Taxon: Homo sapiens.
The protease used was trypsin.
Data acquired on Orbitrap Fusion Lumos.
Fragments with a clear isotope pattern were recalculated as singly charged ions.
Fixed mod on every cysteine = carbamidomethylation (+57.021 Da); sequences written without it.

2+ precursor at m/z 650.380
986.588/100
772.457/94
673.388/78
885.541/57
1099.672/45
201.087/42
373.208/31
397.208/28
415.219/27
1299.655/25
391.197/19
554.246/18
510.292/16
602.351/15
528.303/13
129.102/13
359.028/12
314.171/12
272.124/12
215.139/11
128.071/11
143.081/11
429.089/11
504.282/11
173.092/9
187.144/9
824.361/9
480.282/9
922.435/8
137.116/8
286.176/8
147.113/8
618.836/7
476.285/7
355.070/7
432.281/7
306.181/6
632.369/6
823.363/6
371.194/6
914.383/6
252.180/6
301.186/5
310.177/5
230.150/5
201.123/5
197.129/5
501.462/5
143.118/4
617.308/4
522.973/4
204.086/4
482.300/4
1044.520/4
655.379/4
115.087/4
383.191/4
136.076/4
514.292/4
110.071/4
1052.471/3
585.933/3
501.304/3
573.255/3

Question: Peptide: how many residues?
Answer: Number of residues: 12.

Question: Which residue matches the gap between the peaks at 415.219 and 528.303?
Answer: Subtraction gives 113.084, which matches the residue mass of leucine or isoleucine (L/I) (113.084).

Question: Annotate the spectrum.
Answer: 147.113: y(1); 373.208: y(3); 501.304: y(4); 602.351: y(5); 673.388: y(6); 772.457: y(7); 885.541: y(8); 986.588: y(9); 1099.672: y(10); 201.087: b(2); 314.171: b(3); 415.219: b(4); 528.303: b(5); 129.102: y(1)-H2O; 655.379: y(6)-H2O; 397.208: b(4)-H2O; 510.292: b(5)-H2O; 173.092: a(2); 286.176: a(3); 187.144: internal-IT-CO; 197.129: internal-IT-H2O; 215.139: internal-IT; 230.150: internal-TK; 301.186: internal-ATK

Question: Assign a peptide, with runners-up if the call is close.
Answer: AEITLVATKPEK - 0.99

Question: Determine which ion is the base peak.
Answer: The identity of the m/z 986.588 peak is y(9): the last 9 residues (TLVATKPEK), charge 1+.

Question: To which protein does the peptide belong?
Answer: Coatomer subunit gamma-2 (COPG2, Q9UBF2), residues 591 to 602.

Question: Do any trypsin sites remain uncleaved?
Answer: No.